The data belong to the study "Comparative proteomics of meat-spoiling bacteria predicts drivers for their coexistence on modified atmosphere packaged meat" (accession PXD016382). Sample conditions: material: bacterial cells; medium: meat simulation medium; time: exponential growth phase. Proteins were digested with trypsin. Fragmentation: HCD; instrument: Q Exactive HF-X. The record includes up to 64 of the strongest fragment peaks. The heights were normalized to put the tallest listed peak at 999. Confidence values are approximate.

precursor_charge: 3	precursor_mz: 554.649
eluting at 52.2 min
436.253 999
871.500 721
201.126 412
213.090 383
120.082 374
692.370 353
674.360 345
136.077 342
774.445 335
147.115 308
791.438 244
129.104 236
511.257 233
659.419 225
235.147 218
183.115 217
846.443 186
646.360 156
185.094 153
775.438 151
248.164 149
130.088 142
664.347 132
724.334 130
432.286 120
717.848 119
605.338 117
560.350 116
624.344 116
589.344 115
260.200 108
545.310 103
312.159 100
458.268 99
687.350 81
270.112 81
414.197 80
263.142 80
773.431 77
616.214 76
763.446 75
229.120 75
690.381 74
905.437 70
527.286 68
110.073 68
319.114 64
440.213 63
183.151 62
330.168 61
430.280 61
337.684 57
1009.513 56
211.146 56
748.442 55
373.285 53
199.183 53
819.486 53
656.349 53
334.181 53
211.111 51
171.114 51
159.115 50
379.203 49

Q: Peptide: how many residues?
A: Number of residues: 15.

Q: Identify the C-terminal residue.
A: K = lysine.

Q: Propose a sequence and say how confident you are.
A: KSELFSVPDVQAITK (0.99)

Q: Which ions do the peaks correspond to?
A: imm. F at 120.082; y1-H2O at 129.104; y1-NH3 at 130.088; y1 at 147.115; internal PD-CO at 185.094; internal PD at 213.090; y2 at 248.164; internal VPD at 312.159; internal SEL at 330.168; internal FSV at 334.181; b6-H2O++ at 337.684; y4 at 432.286; y8++ at 436.253; b4 at 458.268; internal PDVQA at 511.257; y5 at 560.350; b5 at 605.338; internal PDVQAI at 624.344; y6 at 659.419; b6-H2O at 674.360; b6 at 692.370; a7 at 763.446; b7-H2O at 773.431; y7 at 774.445; b7 at 791.438; y8 at 871.500